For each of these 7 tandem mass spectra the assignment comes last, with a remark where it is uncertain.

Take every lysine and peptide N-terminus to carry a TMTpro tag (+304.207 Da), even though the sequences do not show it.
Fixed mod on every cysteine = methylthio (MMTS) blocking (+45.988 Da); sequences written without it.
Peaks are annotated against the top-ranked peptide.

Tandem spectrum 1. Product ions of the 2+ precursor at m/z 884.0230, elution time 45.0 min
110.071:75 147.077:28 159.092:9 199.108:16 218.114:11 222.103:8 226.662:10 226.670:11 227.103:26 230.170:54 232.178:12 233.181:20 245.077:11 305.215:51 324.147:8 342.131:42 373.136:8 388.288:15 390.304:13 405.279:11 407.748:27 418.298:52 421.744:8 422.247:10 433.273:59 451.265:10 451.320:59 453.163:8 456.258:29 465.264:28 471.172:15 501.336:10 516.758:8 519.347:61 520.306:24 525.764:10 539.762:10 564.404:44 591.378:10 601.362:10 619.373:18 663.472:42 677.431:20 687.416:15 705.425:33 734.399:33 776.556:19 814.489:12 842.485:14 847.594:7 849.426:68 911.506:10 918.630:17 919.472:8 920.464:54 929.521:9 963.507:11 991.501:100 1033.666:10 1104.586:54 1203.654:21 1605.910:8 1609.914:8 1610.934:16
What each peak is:
cleaved tag 305.215
internal-DDAA 373.136
a1 405.279
b1 433.273
y1 451.320
b2 520.306
y2 564.404
a3 591.378
b3-H2O 601.362
b3 619.373
y3 663.472
b4 734.399
y4 776.556
y5 847.594
b5 849.426
y6 918.630
b6 920.464
a7 963.507
b7 991.501
y7 1033.666
b8 1104.586
b9 1203.654
First choice: QSVDDAAIVIK 99%
Precursor error: -6.8 ppm; Backbone bonds with an ion: 10 of 10; Neutral mass: 1766.031 Da; Order taken from the database: none

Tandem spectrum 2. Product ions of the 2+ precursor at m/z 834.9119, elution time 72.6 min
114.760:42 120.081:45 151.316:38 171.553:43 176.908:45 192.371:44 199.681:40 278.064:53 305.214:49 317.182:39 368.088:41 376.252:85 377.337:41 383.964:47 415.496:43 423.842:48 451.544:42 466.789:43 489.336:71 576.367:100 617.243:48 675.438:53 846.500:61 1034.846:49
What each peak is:
y2-H2O 278.064
cleaved tag 305.214
b1 376.252
b2 489.336
b3 576.367
b4 675.438
b6 846.500
First choice: ALSVGNIDDALQC 70%
Neutral mass: 1667.809 Da

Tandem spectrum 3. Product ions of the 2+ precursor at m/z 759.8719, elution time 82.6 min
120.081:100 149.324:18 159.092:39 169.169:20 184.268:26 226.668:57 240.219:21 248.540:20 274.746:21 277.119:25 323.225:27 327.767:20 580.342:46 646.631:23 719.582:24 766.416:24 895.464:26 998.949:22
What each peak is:
Imm-F 120.081
Imm-W 159.092
internal-EF 277.119
b3 580.342
b4 766.416
b5 895.464
First choice: AGFWEEFESL 55%
Neutral mass: 1517.729 Da

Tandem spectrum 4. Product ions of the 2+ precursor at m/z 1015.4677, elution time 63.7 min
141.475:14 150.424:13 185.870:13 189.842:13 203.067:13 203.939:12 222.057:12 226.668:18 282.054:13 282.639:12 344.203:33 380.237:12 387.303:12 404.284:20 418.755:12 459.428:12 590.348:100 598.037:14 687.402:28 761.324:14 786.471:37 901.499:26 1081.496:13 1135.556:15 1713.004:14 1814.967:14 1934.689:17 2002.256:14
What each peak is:
b1 404.284
b3 590.348
b4 687.402
b5 786.471
b6 901.499
First choice: VADPVDSSNLDTCGSIS 90%
Precursor error: -4.7 ppm; Backbone bonds with an ion: 5 of 16; Neutral mass: 2028.921 Da; Order taken from the database: A2-D3, S7-S17

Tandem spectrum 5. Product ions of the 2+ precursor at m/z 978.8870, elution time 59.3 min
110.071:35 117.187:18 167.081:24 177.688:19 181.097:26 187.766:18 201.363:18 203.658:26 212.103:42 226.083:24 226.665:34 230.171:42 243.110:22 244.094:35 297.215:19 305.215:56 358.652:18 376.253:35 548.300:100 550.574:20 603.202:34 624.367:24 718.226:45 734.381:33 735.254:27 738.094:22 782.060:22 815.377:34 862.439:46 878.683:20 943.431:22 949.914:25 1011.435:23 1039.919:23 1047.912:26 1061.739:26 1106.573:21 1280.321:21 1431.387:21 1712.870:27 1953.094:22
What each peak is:
y2-H2O 243.110
y2-NH3 244.094
cleaved tag 305.215
b1 376.253
b3 548.300
internal-PGCGNQ 603.202
y7-NH3 718.226
b4 734.381
y7 735.254
b5 862.439
b6 1011.435
First choice: AGDWQCPNPGCGNQN 90%
Precursor error: -5.8 ppm; Backbone bonds with an ion: 6 of 14; Neutral mass: 1955.759 Da; Order taken from the database: G2-D3, P7-N8, P9-N15

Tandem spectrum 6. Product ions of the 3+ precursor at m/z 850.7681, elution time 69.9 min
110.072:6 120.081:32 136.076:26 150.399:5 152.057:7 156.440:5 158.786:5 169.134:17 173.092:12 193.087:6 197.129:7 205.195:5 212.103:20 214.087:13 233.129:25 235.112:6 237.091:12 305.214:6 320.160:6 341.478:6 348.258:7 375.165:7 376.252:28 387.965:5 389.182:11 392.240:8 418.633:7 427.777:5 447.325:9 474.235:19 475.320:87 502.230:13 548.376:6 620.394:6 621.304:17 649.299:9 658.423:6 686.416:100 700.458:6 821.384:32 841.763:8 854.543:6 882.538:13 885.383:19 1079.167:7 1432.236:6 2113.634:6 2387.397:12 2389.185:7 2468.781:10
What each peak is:
Imm-F 120.081
Imm-Y 136.076
internal-VP-CO 169.134
y2-CH4SO 173.092
internal-VP 197.129
internal-PN 212.103
y2 237.091
cleaved tag 305.214
y3-CH4SO 320.160
a1 348.258
internal-NPY 375.165
b1 376.252
internal-PYQ 389.182
a2 447.325
b2 475.320
internal-PPSGY 502.230
internal-PPSGYF 649.299
a4 658.423
b4 686.416
y8-CH4SO 821.384
a6 854.543
b6 882.538
y8 885.383
First choice: AVPNPVINPYQPAPPSGYFM[Oxidation]A 90%
Precursor error: -4.9 ppm; Backbone bonds with an ion: 6 of 20; Neutral mass: 2549.282 Da; Order taken from the database: P3-N4, P5-V6, I7-A13, P14-F19, M20-A21

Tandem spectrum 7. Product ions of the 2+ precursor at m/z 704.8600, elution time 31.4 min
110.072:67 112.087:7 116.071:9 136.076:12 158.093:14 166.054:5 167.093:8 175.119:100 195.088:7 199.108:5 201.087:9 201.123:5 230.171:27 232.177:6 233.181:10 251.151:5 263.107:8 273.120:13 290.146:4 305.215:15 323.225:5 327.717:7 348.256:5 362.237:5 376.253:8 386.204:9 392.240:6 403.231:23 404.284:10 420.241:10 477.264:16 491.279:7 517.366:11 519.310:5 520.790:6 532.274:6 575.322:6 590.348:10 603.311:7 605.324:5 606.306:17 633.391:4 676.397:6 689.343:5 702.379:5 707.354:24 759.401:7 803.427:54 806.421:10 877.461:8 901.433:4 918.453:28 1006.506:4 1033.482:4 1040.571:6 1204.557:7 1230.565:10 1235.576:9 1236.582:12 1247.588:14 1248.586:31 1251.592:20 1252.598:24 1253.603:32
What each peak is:
Imm-R-NH3 112.087
y1-NH3 158.093
y1 175.119
internal-AE 201.087
internal-TV 201.123
y2-NH3 273.120
y2 290.146
cleaved tag 305.215
a1 348.256
b1 376.253
y3-NH3 386.204
y3 403.231
b2 491.279
y4 532.274
y5 603.311
b3 606.306
b4-H2O 689.343
y6 702.379
b4 707.354
y7 803.427
b5 806.421
b6 877.461
y8-NH3 901.433
y8 918.453
b7 1006.506
y9 1033.482
First choice: ADDTVAELDR 99%
Precursor error: -7.9 ppm; Backbone bonds with an ion: 9 of 9; Neutral mass: 1407.705 Da; Order taken from the database: none

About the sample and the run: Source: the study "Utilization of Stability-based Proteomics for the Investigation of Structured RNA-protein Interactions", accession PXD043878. Organism of origin: Homo sapiens. Recorded for this sample: strain: LNCaP; material: nuclear lysate. Protease used: trypsin. MS instrument: Orbitrap Exploris 480 | fragmentation: HCD.